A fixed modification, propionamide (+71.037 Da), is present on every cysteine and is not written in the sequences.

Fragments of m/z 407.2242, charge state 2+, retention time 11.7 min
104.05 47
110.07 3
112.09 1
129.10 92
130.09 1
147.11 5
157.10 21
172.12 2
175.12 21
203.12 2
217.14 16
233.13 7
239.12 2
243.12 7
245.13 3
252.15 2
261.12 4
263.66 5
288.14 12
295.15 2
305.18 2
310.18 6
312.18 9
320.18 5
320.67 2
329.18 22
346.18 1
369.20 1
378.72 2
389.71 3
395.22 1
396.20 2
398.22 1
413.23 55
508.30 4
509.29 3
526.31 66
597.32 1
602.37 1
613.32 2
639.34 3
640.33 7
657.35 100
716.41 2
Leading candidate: GVMLTHR (very strong, 99%)
Modified residues: none; Formula: C34H60N12O9S; Precursor error: +1.4 ppm; Matched intensity: 91%; Backbone bonds with an ion: 6 of 6; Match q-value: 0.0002; Observed mass: 812.434 Da; Order taken from the database: none
Peak assignments:
* 175.12 = y1
* 312.18 = y2
* 413.23 = y3
* 526.31 = y4
* 263.66 = y4^2
* 657.35 = y5
* 329.18 = y5^2
* 378.72 = y6^2
* 157.10 = b2
* 288.14 = b3
* 639.34 = b6
* 295.15 = y2-17
* 395.22 = y3-18
* 396.20 = y3-17
* 508.30 = y4-18
* 509.29 = y4-17
* 640.33 = y5-17
* 320.18 = y5-18^2
* 129.10 = a2
* 398.22 = prec-18^2
* 217.14 = int. ML-28
* 239.12 = int. TH
* 245.13 = int. ML
* 346.18 = int. MLT
* 104.05 = imm M
* 110.07 = imm H
* 112.09 = imm R-17

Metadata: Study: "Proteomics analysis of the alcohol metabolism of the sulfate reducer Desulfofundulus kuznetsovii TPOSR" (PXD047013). Sample organism: Desulfofundulus sp. TPOSR. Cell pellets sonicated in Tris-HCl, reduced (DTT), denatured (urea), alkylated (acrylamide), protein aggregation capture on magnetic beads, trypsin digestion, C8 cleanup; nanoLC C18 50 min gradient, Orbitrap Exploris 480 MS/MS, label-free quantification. Sample details: strain: TPOSR (DSM 110707); genome: GCF_011393055.1; material: cells; treatment: lactate (20 mM) as electron donor; time: mid-exponential phase. enzyme=trypsin. Spectra were acquired by HCD fragmentation; the instrument was Orbitrap Exploris 480.